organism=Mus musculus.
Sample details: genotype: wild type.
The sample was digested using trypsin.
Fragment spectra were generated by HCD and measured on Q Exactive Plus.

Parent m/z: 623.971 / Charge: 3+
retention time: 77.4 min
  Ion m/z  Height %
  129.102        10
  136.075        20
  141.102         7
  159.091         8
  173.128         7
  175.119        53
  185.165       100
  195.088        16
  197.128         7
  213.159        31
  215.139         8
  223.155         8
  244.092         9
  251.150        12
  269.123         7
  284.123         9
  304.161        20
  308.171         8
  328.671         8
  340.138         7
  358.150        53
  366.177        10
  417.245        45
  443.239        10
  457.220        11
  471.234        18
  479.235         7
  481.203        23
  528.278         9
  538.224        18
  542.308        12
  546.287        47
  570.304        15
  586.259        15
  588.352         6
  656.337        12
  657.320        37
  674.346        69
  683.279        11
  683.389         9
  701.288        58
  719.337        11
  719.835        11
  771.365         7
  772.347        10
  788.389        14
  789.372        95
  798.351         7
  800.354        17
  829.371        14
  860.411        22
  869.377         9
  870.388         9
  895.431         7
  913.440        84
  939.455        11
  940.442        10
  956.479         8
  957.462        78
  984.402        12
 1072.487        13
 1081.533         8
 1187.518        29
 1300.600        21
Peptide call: IVYGHLDDPAN(+0.98)QEIER
Posterior probability: 0.99
Modified residues: deamidation on N11; Chemical formula: C81H124N22O29; Calculated monoisotopic mass: 1868.8905 Da; Bond coverage: 13 of 15; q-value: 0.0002; Observed mass: 1868.891 Da; Order not fixed by the main ion series: I1-V2, Y3-G4
Fragment annotation:
136.075,immonium Y
175.119,y1
185.165,a2
195.088,internal GH
213.159,b2
223.155,internal HL-CO
244.092,internal N(+0.98)Q
251.150,internal HL
284.123,internal DPA
304.161,y2
308.171,internal GHL
328.671,y5-H2O++
358.150,internal YGH
366.177,internal HLD
417.245,y3
457.220,b8++
471.234,internal YGHL
479.235,y8++
481.203,internal HLDD
528.278,y4-H2O
542.308,a5
546.287,y4
570.304,b5
656.337,y5-H2O
657.320,y5-NH3
674.346,y5
683.389,b6
719.337,y12++
719.835,y12++ isotope
771.365,y6-H2O
772.347,y6-NH3
789.372,y6
829.371,y14++
860.411,y7
870.388,y15-NH3++
895.431,b8-H2O
913.440,b8
939.455,y8-H2O
940.442,y8-NH3
957.462,y8
1072.487,y9
1081.533,b10
1187.518,y10
1300.600,y11